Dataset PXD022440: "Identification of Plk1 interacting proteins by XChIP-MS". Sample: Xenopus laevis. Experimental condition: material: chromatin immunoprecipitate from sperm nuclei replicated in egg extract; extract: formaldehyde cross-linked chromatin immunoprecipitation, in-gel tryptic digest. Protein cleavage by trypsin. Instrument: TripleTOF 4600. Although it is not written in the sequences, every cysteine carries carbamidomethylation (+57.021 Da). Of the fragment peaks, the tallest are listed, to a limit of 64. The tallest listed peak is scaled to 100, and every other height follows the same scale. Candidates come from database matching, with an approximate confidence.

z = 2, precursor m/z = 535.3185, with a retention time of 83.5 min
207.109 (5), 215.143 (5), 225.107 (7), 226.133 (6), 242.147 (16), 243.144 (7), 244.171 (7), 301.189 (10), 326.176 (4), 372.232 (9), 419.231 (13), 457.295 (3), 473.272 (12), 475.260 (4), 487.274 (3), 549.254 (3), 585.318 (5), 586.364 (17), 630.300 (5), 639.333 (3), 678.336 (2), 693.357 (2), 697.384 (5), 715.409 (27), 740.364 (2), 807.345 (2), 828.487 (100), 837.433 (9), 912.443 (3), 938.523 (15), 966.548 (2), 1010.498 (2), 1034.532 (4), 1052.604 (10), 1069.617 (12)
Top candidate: LQLEITAGPK (prob. 0.99)
Modified residues: none
Elemental formula: C48H84N12O15
Error: +4.2 ppm
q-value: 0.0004
Order not shown by the fragments: L1-Q2, P9-K10
Annotation:
mz,ion
828.487,y8+
715.409,y7+
586.364,y6+
242.147,b2+
938.523,y9-H2O+
473.272,y5+
301.189,y3+
372.232,y4+
244.171,y2+
697.384,y7-H2O+